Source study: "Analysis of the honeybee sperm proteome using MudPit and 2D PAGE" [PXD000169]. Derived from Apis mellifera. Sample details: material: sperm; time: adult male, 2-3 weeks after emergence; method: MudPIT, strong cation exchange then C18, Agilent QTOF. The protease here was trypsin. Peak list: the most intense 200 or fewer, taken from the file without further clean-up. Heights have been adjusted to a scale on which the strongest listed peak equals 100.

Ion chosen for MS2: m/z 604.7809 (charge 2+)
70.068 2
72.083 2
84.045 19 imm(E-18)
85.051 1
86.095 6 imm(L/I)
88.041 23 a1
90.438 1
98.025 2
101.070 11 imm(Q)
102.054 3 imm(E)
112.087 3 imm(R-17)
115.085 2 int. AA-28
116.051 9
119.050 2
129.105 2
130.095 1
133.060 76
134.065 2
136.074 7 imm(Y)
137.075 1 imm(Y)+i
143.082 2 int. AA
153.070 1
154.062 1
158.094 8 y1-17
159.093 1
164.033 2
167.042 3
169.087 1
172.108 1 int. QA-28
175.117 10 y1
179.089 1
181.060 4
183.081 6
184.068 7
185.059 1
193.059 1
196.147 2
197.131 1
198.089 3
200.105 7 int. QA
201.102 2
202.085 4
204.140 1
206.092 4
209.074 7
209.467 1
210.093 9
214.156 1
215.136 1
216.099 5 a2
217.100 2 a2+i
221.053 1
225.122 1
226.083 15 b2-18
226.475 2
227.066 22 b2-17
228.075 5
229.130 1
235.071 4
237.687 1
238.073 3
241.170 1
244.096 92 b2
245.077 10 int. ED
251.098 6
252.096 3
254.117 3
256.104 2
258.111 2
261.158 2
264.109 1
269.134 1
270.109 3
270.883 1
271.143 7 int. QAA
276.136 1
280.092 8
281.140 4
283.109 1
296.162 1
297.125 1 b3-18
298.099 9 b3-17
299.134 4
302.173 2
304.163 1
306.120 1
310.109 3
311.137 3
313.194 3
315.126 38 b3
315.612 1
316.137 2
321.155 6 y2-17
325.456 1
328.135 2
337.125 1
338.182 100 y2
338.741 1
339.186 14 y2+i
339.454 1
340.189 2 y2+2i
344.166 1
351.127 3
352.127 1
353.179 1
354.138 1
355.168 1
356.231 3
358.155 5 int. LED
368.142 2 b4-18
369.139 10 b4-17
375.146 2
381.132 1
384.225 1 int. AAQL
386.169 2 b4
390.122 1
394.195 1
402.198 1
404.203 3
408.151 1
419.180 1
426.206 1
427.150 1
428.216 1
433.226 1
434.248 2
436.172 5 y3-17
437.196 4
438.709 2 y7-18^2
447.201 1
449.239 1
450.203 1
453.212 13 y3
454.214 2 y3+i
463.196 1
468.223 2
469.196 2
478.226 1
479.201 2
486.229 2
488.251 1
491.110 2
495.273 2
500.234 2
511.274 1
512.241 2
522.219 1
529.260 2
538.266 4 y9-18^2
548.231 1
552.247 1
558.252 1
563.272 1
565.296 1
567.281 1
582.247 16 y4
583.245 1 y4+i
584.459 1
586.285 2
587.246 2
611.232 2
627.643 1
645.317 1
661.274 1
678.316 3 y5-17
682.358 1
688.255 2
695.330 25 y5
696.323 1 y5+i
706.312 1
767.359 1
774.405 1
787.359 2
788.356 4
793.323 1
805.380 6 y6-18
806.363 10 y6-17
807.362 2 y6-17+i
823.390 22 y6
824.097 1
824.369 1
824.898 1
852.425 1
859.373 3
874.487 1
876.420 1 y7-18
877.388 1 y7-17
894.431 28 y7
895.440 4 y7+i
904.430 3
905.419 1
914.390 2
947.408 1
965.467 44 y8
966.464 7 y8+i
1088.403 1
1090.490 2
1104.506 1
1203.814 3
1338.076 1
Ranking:
  DQAAQLEDYR 99%
Modifications: none | Formula: C50H77N15O20 | Theoretical neutral mass: 1207.5469 Da | Bonds covered: 8 of 9 | Protein: Uncharacterized protein LOC726347 (LOC726347, A0A7M7MY95) | Organism: Apis mellifera | Measured neutral mass: 1207.547 Da | Cleavage: one end was not made by the enzyme | Order not shown by the fragments: D1-Q2